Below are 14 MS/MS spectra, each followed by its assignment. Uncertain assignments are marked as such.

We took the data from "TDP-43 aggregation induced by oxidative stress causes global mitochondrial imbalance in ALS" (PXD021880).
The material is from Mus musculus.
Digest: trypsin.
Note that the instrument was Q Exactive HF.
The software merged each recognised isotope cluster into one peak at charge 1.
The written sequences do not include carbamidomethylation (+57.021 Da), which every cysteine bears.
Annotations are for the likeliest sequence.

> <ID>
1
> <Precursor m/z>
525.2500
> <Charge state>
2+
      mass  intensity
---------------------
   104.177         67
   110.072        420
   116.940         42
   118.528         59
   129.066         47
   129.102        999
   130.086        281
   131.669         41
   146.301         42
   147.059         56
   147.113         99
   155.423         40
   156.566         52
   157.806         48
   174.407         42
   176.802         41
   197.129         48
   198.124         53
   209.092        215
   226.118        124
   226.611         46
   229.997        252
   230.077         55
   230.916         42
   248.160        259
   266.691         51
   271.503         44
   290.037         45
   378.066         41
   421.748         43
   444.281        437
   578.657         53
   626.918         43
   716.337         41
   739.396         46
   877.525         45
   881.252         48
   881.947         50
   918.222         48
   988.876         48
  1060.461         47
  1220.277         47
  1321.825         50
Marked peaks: no assignments
Proposed sequence: not identified

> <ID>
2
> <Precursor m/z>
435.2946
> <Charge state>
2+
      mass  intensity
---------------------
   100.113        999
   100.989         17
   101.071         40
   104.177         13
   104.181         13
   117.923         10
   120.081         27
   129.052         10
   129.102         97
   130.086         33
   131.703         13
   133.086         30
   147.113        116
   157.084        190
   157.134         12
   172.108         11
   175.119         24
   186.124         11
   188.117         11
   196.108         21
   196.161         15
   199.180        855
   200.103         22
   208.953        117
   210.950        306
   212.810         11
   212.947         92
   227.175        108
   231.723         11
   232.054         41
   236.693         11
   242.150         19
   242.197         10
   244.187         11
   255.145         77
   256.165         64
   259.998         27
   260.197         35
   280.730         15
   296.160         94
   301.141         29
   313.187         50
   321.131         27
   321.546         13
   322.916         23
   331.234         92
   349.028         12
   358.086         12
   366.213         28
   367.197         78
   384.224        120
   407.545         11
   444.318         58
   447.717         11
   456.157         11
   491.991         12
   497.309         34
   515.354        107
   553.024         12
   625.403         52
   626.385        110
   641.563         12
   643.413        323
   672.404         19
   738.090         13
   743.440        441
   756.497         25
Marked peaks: y1 (147.11), y2 (260.20), y3 (331.23), y4 (444.32), y5 (515.35), y6 (643.41), y7 (756.50), b2 (227.18), y1-H2O (129.10), y1-NH3 (130.09), y6-NH3 (626.39), a2 (199.18), internal-ALA (256.17), internal-IQA (313.19), internal-QALA (384.22), immonium Q (101.07)
Proposed sequence: LIQALALK
ID confidence: 99%
Mass error: +0.1 ppm

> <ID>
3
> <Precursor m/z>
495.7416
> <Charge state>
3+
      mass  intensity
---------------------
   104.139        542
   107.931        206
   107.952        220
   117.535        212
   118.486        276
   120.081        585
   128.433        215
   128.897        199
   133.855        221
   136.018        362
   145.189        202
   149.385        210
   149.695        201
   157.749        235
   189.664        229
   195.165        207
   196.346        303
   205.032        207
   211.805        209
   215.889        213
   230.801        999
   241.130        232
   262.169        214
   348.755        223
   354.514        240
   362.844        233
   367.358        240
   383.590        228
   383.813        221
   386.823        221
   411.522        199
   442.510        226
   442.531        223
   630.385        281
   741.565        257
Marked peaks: no assignments
Proposed sequence: unassigned

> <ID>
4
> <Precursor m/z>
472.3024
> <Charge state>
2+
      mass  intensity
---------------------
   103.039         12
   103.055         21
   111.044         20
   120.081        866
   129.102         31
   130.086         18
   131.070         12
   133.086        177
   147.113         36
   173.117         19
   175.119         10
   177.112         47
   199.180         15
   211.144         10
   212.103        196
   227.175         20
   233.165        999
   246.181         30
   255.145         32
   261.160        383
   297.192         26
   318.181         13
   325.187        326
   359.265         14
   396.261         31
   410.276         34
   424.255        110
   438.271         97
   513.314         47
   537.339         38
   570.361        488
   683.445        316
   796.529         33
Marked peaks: y1 (147.11), y2 (246.18), y3 (359.27), y5 (570.36), y6 (683.45), y7 (796.53), b2 (261.16), y1-H2O (129.10), y1-NH3 (130.09), a2 (233.17), internal-II-CO (199.18), internal-IP (211.14), internal-PN (212.10), internal-II (227.18), internal-IPN (325.19), internal-PNIV (424.26), internal-IIPN (438.27), immonium F (120.08)
Proposed sequence: FIIPNIVK
ID confidence: 90%
Mass error: +0.0 ppm

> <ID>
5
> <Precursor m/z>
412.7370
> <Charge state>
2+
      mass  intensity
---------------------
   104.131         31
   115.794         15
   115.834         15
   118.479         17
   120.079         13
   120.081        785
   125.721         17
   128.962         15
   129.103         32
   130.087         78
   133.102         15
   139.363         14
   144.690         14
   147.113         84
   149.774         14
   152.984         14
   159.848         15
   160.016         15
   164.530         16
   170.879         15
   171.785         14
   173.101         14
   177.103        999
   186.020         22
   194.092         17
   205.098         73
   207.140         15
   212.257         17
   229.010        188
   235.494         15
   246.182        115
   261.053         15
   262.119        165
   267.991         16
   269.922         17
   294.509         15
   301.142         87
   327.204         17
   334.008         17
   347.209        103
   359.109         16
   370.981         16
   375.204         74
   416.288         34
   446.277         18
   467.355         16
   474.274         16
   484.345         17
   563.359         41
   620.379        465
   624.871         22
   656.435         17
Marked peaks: y1 (147.11), y2 (246.18), y4 (416.29), y5 (563.36), y6 (620.38), b2 (205.10), b3 (262.12), y1-H2O (129.10), y1-NH3 (130.09), a2 (177.10), internal-GFGL (375.20), immonium F (120.08)
Proposed sequence: GFGFGLVK
ID confidence: 70%
Not ruled out: anything else [30%]

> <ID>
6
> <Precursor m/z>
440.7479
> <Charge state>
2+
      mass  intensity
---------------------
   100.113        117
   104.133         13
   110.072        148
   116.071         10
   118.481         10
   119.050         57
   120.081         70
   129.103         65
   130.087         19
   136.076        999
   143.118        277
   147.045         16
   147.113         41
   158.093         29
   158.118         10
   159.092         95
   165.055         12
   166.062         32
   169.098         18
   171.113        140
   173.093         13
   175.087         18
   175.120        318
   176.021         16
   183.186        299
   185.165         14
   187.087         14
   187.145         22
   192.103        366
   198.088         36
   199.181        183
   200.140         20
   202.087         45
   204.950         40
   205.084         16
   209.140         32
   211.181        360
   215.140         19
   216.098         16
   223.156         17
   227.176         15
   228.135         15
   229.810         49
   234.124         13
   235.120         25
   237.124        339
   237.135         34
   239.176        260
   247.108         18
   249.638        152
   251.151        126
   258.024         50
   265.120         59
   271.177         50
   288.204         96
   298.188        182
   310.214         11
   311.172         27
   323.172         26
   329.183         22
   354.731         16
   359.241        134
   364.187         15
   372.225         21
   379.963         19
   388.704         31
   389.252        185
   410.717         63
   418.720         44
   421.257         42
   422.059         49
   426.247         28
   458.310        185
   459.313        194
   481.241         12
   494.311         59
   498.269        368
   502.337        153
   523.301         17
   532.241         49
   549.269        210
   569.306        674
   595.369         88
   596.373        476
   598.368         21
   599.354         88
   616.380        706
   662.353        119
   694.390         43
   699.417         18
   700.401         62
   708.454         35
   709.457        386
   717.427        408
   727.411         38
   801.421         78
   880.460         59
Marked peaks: y1 (175.12), y2 (288.20), y3 (389.25), y4 (502.34), y5 (616.38), y6 (717.43), b2 (265.12), y1-NH3 (158.09), y2-NH3 (271.18), y3-NH3 (372.23), y5-H2O (598.37), y5-NH3 (599.35), y6-H2O (699.42), y6-NH3 (700.40), b2-H2O (247.11), a2 (237.12), internal-TNL-H2O (311.17), internal-TNL (329.18), immonium Y (136.08)
Proposed sequence: YTNLTLR
ID confidence: 98%
Mass error: -0.2 ppm

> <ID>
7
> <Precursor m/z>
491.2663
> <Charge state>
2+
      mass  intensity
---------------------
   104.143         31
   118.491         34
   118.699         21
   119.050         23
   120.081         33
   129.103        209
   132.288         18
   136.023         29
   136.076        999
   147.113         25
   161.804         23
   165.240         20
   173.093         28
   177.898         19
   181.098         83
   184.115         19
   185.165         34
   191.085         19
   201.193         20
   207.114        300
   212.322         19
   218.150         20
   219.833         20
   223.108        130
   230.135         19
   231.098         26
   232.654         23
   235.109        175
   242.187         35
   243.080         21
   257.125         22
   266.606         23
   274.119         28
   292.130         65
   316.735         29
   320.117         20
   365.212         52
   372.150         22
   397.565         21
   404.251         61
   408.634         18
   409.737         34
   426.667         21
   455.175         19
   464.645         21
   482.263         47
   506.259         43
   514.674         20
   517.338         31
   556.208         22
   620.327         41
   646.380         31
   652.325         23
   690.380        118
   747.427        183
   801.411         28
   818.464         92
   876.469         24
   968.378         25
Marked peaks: y1 (147.11), y3 (404.25), y5 (646.38), y6 (747.43), b2 (235.11), y1-H2O (129.10), y6-H2O++ (365.21), a2 (207.11), prec-H2O++ (482.26), immonium F (120.08)
Proposed sequence: SFTLEKEK
ID confidence: 40%
Not ruled out: anything else [60%]

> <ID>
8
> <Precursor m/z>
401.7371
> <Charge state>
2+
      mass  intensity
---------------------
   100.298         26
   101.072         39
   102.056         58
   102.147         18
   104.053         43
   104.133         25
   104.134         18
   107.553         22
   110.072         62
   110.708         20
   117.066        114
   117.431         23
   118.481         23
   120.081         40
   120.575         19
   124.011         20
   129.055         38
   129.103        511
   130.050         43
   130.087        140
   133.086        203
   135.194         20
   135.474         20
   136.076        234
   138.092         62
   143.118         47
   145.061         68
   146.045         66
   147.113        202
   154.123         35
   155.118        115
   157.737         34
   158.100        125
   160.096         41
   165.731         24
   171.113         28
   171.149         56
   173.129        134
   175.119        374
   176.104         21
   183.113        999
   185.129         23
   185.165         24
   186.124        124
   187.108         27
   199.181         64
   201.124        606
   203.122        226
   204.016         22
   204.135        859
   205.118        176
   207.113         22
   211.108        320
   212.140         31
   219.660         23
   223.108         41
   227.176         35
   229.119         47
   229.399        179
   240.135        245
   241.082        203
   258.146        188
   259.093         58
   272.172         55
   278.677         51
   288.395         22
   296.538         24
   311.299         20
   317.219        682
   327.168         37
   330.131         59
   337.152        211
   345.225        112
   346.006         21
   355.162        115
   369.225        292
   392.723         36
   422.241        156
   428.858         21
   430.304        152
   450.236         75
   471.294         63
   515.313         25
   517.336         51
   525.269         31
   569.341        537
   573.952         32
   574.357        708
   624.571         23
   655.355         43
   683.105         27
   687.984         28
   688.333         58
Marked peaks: y1 (147.11), y2 (204.14), y3 (317.22), y4 (430.30), y5 (517.34), y6 (574.36), b2 (229.12), y1-H2O (129.10), y1-NH3 (130.09), y2-H2O (186.12), y2-NH3 (187.11), y6-H2O++ (278.68), b2-H2O (211.11), b4-H2O (355.16), a1 (102.06), a2 (201.12), a3 (258.15)
Proposed sequence: EVGSIIGK
ID confidence: 95%
Mass error: +0.0 ppm

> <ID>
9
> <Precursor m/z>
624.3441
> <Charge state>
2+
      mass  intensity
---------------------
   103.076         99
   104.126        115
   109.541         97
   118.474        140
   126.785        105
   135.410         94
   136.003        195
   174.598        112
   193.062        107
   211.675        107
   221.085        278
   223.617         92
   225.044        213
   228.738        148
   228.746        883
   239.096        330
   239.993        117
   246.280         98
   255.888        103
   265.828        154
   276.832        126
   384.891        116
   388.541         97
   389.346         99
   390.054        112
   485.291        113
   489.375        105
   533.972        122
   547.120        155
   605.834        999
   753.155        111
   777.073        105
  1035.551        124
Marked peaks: no assignments
Proposed sequence: unidentified

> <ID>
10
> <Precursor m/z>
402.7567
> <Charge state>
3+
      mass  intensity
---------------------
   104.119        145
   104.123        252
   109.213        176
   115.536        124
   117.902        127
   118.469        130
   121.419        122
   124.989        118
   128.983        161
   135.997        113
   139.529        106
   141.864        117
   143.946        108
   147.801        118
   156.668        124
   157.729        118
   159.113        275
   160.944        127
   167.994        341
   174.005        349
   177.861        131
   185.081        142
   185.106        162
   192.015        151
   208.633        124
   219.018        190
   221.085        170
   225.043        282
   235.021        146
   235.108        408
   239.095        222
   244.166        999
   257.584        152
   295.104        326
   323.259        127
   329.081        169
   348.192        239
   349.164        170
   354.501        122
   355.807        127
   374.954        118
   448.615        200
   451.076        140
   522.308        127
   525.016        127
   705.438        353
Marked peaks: no assignments
Proposed sequence: no peptide assigned

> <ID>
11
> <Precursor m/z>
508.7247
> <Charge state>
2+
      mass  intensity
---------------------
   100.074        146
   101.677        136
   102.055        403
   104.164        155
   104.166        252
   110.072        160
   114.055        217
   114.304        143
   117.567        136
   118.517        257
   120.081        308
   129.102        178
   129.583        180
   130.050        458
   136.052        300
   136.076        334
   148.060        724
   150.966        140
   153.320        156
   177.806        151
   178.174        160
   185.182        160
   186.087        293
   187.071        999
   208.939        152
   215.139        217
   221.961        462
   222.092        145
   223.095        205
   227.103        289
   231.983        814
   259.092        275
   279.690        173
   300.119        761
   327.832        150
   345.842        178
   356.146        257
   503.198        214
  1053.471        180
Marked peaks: no assignments
Proposed sequence: not identified

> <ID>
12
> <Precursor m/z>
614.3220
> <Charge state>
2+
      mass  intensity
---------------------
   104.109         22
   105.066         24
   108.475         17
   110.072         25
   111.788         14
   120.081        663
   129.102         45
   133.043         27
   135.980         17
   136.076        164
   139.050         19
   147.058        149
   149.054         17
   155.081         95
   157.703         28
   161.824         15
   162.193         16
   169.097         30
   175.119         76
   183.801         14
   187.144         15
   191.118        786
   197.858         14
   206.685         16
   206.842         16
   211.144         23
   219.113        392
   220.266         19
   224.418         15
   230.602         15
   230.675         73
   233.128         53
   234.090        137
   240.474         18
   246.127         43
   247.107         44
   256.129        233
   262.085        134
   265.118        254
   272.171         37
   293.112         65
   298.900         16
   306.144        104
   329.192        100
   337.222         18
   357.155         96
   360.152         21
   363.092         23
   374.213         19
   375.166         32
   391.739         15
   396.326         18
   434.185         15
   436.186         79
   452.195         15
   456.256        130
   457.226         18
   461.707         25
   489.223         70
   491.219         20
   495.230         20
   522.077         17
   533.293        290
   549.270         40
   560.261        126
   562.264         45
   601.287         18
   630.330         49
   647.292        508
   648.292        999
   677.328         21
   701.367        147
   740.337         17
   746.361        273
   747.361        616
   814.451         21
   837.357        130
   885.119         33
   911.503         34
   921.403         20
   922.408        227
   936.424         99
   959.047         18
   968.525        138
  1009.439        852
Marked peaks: y1 (175.12), y2 (272.17), y6 (701.37), y7 (814.45), y8 (911.50), y8++ (456.26), immonium C(cam) (133.04)
Proposed sequence: RCPLSADRPR
ID confidence: 40%
Not ruled out: anything else [60%]

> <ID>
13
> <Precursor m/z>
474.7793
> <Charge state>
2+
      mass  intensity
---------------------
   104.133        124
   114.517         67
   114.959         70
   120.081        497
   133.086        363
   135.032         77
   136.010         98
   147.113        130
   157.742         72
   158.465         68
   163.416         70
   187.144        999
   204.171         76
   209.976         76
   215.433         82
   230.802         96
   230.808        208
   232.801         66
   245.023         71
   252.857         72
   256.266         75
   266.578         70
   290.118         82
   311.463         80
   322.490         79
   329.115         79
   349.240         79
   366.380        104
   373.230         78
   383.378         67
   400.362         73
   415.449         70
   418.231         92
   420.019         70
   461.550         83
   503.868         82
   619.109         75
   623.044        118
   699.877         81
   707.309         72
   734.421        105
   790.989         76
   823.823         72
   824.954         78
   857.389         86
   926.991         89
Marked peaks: no assignments
Proposed sequence: not identified

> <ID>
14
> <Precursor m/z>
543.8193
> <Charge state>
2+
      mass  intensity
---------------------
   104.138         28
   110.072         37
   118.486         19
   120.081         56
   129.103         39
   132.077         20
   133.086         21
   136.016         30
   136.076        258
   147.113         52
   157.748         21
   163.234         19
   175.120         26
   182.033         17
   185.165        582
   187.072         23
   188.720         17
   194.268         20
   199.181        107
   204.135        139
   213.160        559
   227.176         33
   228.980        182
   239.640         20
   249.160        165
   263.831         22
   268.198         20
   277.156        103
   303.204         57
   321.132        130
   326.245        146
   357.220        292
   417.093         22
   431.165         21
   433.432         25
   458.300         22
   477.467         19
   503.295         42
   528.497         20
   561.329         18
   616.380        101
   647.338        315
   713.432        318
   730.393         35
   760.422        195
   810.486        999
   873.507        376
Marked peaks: y1 (175.12), y4 (503.30), y5 (616.38), y6 (713.43), y6++ (357.22), y7 (810.49), b2 (277.16), a2 (249.16), immonium Y (136.08)
Proposed sequence: LYPPLNTIR
ID confidence: 85%
Not ruled out: anything else [15%]
Mass error: +0.7 ppm